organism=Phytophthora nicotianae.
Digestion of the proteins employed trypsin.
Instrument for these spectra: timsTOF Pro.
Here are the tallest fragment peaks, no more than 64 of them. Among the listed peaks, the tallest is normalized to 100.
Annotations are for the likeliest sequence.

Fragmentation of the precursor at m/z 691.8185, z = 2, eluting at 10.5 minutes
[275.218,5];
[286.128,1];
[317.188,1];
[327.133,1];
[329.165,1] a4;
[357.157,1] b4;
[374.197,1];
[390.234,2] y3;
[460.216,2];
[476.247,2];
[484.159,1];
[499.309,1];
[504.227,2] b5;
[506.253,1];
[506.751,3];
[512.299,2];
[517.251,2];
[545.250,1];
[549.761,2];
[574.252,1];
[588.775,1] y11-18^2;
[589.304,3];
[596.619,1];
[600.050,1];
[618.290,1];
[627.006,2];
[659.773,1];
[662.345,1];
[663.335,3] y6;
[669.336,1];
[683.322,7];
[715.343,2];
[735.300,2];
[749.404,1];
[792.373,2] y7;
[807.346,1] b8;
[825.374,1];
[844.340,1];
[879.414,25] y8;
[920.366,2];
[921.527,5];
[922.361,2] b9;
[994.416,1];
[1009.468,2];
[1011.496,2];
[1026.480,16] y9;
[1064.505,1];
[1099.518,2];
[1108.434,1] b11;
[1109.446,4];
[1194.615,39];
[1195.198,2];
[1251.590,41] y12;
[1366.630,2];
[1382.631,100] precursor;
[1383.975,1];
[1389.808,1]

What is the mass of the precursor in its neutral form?
1381.622 Da, obtained as 2 × (m/z − 1.00728).

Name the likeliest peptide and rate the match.
MGPAFSESDADKK [0.99]